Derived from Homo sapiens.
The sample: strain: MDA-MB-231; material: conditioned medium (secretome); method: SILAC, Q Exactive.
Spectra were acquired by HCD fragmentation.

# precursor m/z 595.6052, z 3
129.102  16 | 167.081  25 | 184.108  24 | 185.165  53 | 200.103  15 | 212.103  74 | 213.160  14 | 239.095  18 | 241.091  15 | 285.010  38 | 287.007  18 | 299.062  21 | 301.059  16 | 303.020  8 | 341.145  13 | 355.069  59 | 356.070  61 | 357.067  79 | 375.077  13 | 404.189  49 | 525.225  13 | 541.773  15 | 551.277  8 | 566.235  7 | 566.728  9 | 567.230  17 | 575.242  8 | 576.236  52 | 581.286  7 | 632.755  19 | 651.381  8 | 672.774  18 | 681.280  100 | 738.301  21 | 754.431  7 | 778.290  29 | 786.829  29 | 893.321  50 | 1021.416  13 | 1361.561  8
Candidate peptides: {"LVPNPDQKDSDGDGRGD": "99%"}
Elemental formula: C71H113N23O31
Calculated mass: 1783.7973 Da
Share of listed intensity explained: 55%
Cleavages seen: 10 of 16
Residues the ladder does not order: L1-V2, S10-D11, G12-D13, G14-D17
Annotation:
| m/z | ion |
|---|---|
| 184.11 | internal PN-CO |
| 185.17 | a2 |
| 212.10 | internal PN |
| 213.16 | b2 |
| 341.15 | internal PDQ |
| 404.19 | y4 |
| 566.24 | y11-H2O(2+) |
| 566.73 | y11-NH3(2+) |
| 575.24 | y11(2+) |
| 576.24 | y6 |
| 632.76 | y12(2+) |
| 672.77 | y13-NH3(2+) |
| 681.28 | y13(2+) |
| 738.30 | y14(2+) |
| 778.29 | y8 |
| 786.83 | y15(2+) |
| 893.32 | y9 |
| 1021.42 | y10 |
| 1361.56 | y13 |